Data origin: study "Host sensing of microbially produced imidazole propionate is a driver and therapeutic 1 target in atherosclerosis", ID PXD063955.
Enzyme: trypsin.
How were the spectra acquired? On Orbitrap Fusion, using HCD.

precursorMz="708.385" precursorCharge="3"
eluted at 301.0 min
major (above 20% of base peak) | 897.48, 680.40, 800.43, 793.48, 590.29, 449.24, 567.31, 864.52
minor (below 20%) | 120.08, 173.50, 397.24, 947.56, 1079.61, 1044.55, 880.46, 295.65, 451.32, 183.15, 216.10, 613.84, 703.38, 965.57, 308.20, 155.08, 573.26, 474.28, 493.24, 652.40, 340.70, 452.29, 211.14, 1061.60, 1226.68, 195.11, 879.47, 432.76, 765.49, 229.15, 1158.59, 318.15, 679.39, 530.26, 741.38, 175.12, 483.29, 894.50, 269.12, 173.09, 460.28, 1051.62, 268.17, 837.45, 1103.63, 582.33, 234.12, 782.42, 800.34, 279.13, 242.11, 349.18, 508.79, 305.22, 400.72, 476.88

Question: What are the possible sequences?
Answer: (+304.21)-FDLLATNFPPLPGSSSR
Est. probability: 99%

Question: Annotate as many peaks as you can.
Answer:
- 120.08: F immonium
- 155.08: internal-PG
- 173.09: internal-AT
- 175.12: y1
- 183.15: internal-PL-CO
- 195.11: internal-PP
- 211.14: internal-PL
- 216.10: internal-TN
- 242.11: internal-PGS
- 268.17: internal-LPG
- 295.65: y6++
- 305.22: intact tag
- 308.20: internal-PPL
- 349.18: y3
- 400.72: y8++
- 449.24: y9++
- 452.29: b1
- 493.24: y5
- 567.31: b2
- 573.26: y6-NH3
- 590.29: y6
- 652.40: a3
- 680.40: b3
- 703.38: y7
- 765.49: a4
- 782.42: y8-H2O
- 793.48: b4
- 800.43: y8
- 864.52: b5
- 879.47: y9-H2O
- 880.46: y9-NH3
- 897.48: y9
- 947.56: b6-H2O
- 965.57: b6
- 1044.55: y10
- 1051.62: a7
- 1061.60: b7-H2O
- 1079.61: b7
- 1158.59: y11
- 1226.68: b8

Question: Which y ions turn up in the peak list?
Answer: y1, y3, y5, y6, y7, y8, y9, y10 and y11.

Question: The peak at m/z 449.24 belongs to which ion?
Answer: m/z 449.24 is assigned as y9++, that is, the last 9 residues (PPLPGSSSR), charge 2+.